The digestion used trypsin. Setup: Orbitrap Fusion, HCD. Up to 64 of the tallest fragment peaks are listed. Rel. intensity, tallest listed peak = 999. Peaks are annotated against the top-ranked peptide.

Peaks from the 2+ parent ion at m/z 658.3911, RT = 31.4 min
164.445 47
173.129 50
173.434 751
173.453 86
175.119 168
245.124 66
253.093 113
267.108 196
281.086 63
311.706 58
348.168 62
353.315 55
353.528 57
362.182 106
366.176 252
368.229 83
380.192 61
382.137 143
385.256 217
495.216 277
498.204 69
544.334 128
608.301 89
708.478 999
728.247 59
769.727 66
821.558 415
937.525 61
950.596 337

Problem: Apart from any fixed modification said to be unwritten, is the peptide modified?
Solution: None.

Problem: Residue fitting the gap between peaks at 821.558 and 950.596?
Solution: Measured gap 129.038 versus residue mass 129.043: a match to glutamate (E).

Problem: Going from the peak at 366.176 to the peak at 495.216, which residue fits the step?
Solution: The residue matching the gap of 129.040 is glutamate (E), residue mass 129.043.

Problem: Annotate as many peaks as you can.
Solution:
| m/z | ion |
|---|---|
| 175.119 | y1 |
| 253.093 | int(DH) |
| 267.108 | int(HE) |
| 348.168 | b3-H2O |
| 362.182 | int(HEL-H2O) |
| 366.176 | b3 |
| 368.229 | y3-NH3 |
| 380.192 | int(HEL) |
| 382.137 | int(DHE) |
| 385.256 | y3 |
| 495.216 | b4 |
| 544.334 | y9++ |
| 608.301 | b5 |
| 708.478 | y6 |
| 821.558 | y7 |
| 950.596 | y8 |

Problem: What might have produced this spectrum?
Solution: {"IDHELPLIPLR": "confident, 99%"}

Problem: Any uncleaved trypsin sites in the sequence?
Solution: No, none.

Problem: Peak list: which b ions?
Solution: b3, b4 and b5.